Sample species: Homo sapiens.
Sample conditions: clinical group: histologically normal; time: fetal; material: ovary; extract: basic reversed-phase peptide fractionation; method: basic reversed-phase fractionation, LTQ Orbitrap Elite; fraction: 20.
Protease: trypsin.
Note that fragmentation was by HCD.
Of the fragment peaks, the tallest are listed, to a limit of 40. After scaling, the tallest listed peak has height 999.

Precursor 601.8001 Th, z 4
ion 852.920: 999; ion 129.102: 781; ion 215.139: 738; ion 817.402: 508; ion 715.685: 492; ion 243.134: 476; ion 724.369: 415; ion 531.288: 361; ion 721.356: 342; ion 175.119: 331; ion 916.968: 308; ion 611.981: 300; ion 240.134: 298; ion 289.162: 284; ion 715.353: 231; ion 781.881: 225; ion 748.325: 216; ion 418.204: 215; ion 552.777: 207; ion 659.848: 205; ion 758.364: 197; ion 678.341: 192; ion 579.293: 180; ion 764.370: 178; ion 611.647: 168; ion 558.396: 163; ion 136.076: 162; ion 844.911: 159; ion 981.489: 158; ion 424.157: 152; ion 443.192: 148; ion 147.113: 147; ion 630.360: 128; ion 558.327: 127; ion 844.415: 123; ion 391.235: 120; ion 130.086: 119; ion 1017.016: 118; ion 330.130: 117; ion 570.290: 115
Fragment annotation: {"175.119": "y1", "215.139": "a2", "243.134": "b2", "289.162": "y2", "330.130": "internal-EEA", "418.204": "y3", "531.288": "y4", "611.647": "y16^3", "611.981": "y16^3 isotope", "630.360": "y5", "659.848": "y11^2", "678.341": "y18^3", "721.356": "y19^3", "724.369": "y12^2", "764.370": "y20^3", "781.881": "y13^2", "817.402": "y14^2", "844.415": "y15-NH3^2", "844.911": "y15-NH3^2 isotope", "852.920": "y15^2", "916.968": "y16^2", "981.489": "y17^2", "1017.016": "y18^2"}
Peptide call: LEEAEKAADESERGMKVIENR
How sure: 0.99
Modified residues: none; Chemical formula: C98H166N30O38S; Observed mass: 2403.171 Da